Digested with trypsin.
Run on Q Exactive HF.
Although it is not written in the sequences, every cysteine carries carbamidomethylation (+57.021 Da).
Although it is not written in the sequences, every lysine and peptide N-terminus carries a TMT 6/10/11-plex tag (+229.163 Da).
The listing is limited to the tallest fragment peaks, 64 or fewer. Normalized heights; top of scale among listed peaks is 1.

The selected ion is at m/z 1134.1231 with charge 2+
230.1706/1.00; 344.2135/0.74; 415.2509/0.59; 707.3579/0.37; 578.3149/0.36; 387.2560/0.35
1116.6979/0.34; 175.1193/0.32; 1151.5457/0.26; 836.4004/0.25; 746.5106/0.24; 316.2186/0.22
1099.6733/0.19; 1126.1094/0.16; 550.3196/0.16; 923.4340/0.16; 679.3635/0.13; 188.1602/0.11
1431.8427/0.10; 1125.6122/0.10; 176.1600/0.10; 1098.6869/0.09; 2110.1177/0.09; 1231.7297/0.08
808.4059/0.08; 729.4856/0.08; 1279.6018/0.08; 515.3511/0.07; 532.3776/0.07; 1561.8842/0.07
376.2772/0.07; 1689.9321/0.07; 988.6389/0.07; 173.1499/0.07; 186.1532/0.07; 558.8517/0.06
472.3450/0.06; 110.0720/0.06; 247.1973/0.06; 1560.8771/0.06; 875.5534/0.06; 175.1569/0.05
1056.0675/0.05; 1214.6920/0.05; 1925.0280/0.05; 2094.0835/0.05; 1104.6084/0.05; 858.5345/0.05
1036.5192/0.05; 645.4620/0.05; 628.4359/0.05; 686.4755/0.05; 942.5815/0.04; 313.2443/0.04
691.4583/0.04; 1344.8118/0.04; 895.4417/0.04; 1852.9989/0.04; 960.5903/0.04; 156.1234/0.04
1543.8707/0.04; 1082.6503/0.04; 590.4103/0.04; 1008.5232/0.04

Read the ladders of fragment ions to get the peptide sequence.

A neutral mass of 2266.232 Da follows from the precursor at m/z 1134.1231 with charge 2+.

Series: y; read from: C-terminus; start: water plus a proton (19.018):
y1 175.1193: +156.1015 = R
y2 532.3776: +357.2583 = K(+229.16)
y3 645.4620: +113.0844 = L/I
y4 746.5106: +101.0486 = T
y5 875.5534: +129.0428 = E
y6 988.6389: +113.0855 = L/I
y7 1116.6979: +128.0590 = Q
y8 1231.7297: +115.0318 = D
y9 1344.8118: +113.0821 = L/I
y10 1431.8427: +87.0309 = S
y11 1560.8771: +129.0344 = E
y12 1689.9321: +129.0550 = E
y13 1852.9989: +163.0668 = Y
What is left from the last y ion to MH+: 414.24 = a gap (could be A + N, or G + Q, after taking off the terminal +229.16, in either order)

Reading from the N-terminal end, the b series starts at a proton (1.007):
b1 344.2135: +343.2062 = N with the terminal +229.16
b2 415.2509: +71.0374 = A
b3 578.3149: +163.0640 = Y
b4 707.3579: +129.0430 = E
b5 836.4004: +129.0425 = E
b6 923.4340: +87.0336 = S
b7 1036.5192: +113.0852 = L/I
b8 1151.5457: +115.0265 = D
b9 1279.6018: +128.0561 = Q

Matched to NAYEESLDQLETLKR, 2266.221 Da calc. These steps cannot tell L from I.

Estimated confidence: high, 99%
Annotation:
| m/z | ion |
|---|---|
| 175.1193 | y1 |
| 230.1706 | intact tag |
| 316.2186 | a1 |
| 344.2135 | b1 |
| 387.2560 | a2 |
| 415.2509 | b2 |
| 515.3511 | y2-NH3 |
| 532.3776 | y2 |
| 550.3196 | a3 |
| 558.8517 | y7++ |
| 578.3149 | b3 |
| 628.4359 | y3-NH3 |
| 645.4620 | y3 |
| 679.3635 | a4 |
| 707.3579 | b4 |
| 729.4856 | y4-NH3 |
| 746.5106 | y4 |
| 808.4059 | a5 |
| 836.4004 | b5 |
| 858.5345 | y5-NH3 |
| 875.5534 | y5 |
| 895.4417 | a6 |
| 923.4340 | b6 |
| 988.6389 | y6 |
| 1008.5232 | a7 |
| 1036.5192 | b7 |
| 1098.6869 | y7-H2O |
| 1099.6733 | y7-NH3 |
| 1116.6979 | y7 |
| 1125.6122 | p-NH3++ |
| 1126.1094 | p-NH3++ iso1 |
| 1151.5457 | b8 |
| 1214.6920 | y8-NH3 |
| 1231.7297 | y8 |
| 1279.6018 | b9 |
| 1344.8118 | y9 |
| 1431.8427 | y10 |
| 1560.8771 | y11 |
| 1561.8842 | y11 iso1 |
| 1689.9321 | y12 |
| 1852.9989 | y13 |